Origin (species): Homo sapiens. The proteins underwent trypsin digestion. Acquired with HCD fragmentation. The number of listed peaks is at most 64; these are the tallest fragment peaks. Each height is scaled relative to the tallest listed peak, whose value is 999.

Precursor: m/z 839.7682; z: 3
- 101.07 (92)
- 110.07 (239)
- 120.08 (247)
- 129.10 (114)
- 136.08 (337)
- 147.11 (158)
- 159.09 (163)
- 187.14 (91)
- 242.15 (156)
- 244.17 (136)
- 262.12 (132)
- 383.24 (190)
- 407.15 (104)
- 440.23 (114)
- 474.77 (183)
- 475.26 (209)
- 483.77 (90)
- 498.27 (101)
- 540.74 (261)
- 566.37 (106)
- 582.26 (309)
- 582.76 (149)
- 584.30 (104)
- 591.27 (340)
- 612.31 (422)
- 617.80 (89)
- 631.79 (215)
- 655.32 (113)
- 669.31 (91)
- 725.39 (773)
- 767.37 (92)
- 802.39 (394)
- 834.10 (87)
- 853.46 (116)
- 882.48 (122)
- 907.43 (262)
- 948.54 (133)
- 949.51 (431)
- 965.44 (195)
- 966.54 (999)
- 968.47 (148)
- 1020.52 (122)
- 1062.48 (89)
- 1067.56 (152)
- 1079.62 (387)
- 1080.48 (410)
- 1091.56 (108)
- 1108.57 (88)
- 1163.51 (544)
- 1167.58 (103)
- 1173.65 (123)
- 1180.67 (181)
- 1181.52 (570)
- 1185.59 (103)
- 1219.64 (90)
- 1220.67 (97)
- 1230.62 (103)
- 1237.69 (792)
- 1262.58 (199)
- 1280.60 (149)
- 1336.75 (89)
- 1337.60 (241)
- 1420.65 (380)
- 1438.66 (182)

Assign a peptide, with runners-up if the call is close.
[Acetyl]-LFHTNFYDTVGTIQLINDHVK, confident

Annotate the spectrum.
147.11 = y1 +K | 383.24 = y3 +HV | 498.27 = y4 +D | 612.31 = y5 +N | 725.39 = y6 +I | 966.54 = y8 +QL | 483.77 = y8++ | 1079.62 = y9 +I | 1180.67 = y10 +T | 1237.69 = y11 +G | 1336.75 = y12 +V | 440.23 = b3 +[Acetyl]-LFH | 655.32 = b5 +TN | 802.39 = b6 +F | 965.44 = b7 +Y | 1080.48 = b8 +D | 540.74 = b8++ | 1181.52 = b9 +T | 591.27 = b9++ | 1280.60 = b10 +V | 1337.60 = b11 +G | 669.31 = b11++ | 1438.66 = b12 +T | 129.10 = y1-H2O | 948.54 = y8-H2O | 949.51 = y8-NH3 | 474.77 = y8-H2O++ | 475.26 = y8-NH3++ | 1220.67 = y11-NH3 | 1062.48 = b8-H2O | 1163.51 = b9-H2O | 582.26 = b9-H2O++ | 582.76 = b9-NH3++ | 1262.58 = b10-H2O | 631.79 = b10-H2O++ | 1420.65 = b12-H2O | 767.37 = b13-H2O++ | 834.10 = p-NH3+++ | 242.15 = internal IQ | 262.12 = internal NF | 101.07 = imm Q | 110.07 = imm H | 120.08 = imm F | 136.08 = imm Y